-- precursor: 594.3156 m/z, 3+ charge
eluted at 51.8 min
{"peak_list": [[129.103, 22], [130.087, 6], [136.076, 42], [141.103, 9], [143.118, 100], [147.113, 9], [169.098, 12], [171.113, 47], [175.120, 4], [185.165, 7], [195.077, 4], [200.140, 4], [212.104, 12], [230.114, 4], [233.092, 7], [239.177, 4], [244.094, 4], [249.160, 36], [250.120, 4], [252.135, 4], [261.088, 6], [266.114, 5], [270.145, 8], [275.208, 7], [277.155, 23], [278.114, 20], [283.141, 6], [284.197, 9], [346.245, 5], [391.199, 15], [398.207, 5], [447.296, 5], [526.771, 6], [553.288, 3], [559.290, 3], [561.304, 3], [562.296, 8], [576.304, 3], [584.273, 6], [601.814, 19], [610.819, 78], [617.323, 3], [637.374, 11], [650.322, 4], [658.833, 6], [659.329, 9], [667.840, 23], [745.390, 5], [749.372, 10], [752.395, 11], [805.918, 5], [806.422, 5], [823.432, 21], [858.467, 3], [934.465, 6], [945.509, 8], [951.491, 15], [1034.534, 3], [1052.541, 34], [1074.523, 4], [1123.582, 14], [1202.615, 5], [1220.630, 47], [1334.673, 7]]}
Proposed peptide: AVIYNPATQADW[Trp->Kynurenin]TAKK
Estimated confidence: fairly confident
Calculated monoisotopic mass: 1779.9155 Da
Intensity explained: 91%
Order not shown by the fragments: A1-V2
Peak assignments:
m/z 147.113: y1 +K
m/z 275.208: y2 +K
m/z 346.245: y3 +A
m/z 447.296: y4 +T
m/z 637.374: y5 +W[Trp->Kynurenin]
m/z 752.395: y6 +D
m/z 823.432: y7 +A
m/z 951.491: y8 +Q
m/z 1052.541: y9 +T
m/z 526.771: y9^2+
m/z 1123.582: y10 +A
m/z 562.296: y10^2+
m/z 1220.630: y11 +P
m/z 610.819: y11^2+
m/z 1334.673: y12 +N
m/z 667.840: y12^2+
m/z 749.372: y13^2+ +Y
m/z 805.918: y14^2+ +I
m/z 171.113: b2 +AV
m/z 284.197: b3 +I
m/z 561.304: b5 +YN
m/z 129.103: y1-H2O
m/z 130.087: y1-NH3
m/z 934.465: y8-NH3
m/z 1034.534: y9-H2O
m/z 553.288: y10-H2O^2+
m/z 1202.615: y11-H2O
m/z 601.814: y11-H2O^2+
m/z 658.833: y12-H2O^2+
m/z 659.329: y12-NH3^2+
m/z 143.118: a2
m/z 141.103: int(PA-CO)
m/z 169.098: int(PA)
m/z 200.140: int(AK)
m/z 212.104: int(NP)
m/z 230.114: int(TQ)
m/z 249.160: int(IY-CO)
m/z 250.120: int(YN-CO)
m/z 252.135: int(PAT-H2O)
m/z 270.145: int(PAT)
m/z 277.155: int(IY)
m/z 278.114: int(YN)
m/z 283.141: int(NPA)
m/z 391.199: int(IYN)
m/z 398.207: int(PATQ)
m/z 584.273: int(PATQAD)
m/z 136.076: immonium Y
m/z 806.422: y14^2+ M+1

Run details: The study's record names Homo sapiens and Mus musculus. Conditions of this sample: material: cortex; genotype: wild type; treatment: immunoprecipitation with anti-CUL3; time: adult; extract: immunoprecipitate. Digestion: trypsin. The instrument was Q Exactive, and the fragmentation method was HCD.